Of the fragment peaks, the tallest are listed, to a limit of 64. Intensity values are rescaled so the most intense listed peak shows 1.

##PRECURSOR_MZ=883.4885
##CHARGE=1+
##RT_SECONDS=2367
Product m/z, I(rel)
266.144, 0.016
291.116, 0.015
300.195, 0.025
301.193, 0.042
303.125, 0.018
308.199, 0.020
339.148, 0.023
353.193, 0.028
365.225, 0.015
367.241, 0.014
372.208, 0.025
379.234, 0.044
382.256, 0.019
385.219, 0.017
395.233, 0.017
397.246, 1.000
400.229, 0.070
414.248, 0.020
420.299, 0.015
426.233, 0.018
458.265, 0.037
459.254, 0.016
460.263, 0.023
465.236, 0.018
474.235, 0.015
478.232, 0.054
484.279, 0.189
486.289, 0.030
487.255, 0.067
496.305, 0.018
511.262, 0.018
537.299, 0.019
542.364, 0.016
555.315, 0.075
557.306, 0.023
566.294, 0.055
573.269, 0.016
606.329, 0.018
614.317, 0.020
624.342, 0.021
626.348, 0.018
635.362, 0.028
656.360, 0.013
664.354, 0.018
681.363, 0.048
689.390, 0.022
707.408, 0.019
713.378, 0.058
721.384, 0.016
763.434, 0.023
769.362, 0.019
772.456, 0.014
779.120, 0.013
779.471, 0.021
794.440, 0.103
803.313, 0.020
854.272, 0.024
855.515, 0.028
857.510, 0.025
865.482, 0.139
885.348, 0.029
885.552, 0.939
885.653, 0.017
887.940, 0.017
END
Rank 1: GLSAASPPLA
Est. probability: 99%
Next best: none
PTMs: none
Precursor mass error: +0.2 ppm
Share of listed intensity explained: 51%
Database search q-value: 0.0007
Taxon: Homo sapiens
Neutral mass: 882.481 Da
Residues whose order the peaks leave open: G1-L2
Ions assigned:
* 300.195 = y3
* 308.199 = int PPL
* 379.234 = y4-H2O
* 395.233 = int SPPL
* 397.246 = y4
* 400.229 = b5
* 459.254 = a6
* 484.279 = y5
* 487.255 = b6
* 537.299 = y6-H2O
* 555.315 = y6
* 566.294 = b7-H2O
* 626.348 = y7
* 681.363 = b8
* 713.378 = y8
* 794.440 = b9
* 865.482 = prec-H2O

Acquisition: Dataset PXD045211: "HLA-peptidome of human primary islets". Taxonomy: Homo sapiens. Islets lysed by bead beating in IGEPAL buffer; HLA-I complexes immunoprecipitated with W6/32 beads, peptides acid-eluted, 5 kDa filtered, C18 cleaned; nanoElute Aurora C18 60 min gradient on timsTOF SCP, DDA-PASEF. Conditions of this sample: material: pancreatic islets; clinical group: non-diabetic donor; treatment: none (untreated); extract: HLA class I-bound peptides (W6/32 immunoprecipitation). Proteolytic digestion was not part of the sample preparation. Data were collected on timsTOF SCP.